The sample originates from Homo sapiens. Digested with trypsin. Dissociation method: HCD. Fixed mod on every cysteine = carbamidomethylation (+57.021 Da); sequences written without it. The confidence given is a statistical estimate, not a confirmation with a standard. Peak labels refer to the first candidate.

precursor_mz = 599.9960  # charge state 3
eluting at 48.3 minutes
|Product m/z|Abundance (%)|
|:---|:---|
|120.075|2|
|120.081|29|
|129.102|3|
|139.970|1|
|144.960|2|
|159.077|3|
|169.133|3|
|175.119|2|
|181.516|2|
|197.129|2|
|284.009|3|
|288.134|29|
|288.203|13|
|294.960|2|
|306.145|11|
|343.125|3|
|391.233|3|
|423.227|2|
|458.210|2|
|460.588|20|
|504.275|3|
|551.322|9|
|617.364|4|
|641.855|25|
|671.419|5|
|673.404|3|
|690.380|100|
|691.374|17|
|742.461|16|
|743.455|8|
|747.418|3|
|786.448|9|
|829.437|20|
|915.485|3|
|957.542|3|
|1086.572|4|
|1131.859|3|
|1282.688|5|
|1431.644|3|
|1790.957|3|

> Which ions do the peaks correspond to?
175.119 (y1 +R), 288.203 (y2 +L), 504.275 (y4 +SE), 617.364 (y5 +L), 829.437 (y7 +PD), 957.542 (y8 +K), 1086.572 (y9 +E), 1282.688 (y11 +PV), 641.855 (y11 2+), 690.380 (y12 2+ +P), 159.077 (b2 +AS), 306.145 (b3 +F), 691.374 (b13 2+), 288.134 (b3-H2O), 169.133 (int(PV-CO)), 197.129 (int(PV)), 551.322 (int(PPVEK)), 120.081 (F immonium)

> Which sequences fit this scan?
ASFLPPVEKPDLSELR [firm]

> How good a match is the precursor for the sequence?
The calculated m/z equals 599.9964; accordingly, the error equals -0.6 ppm.

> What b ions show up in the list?
b2, b3 and b13.

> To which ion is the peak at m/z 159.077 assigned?
At m/z 159.077 the ion is b2, which denotes the first 2 residues (AS), charge 1+.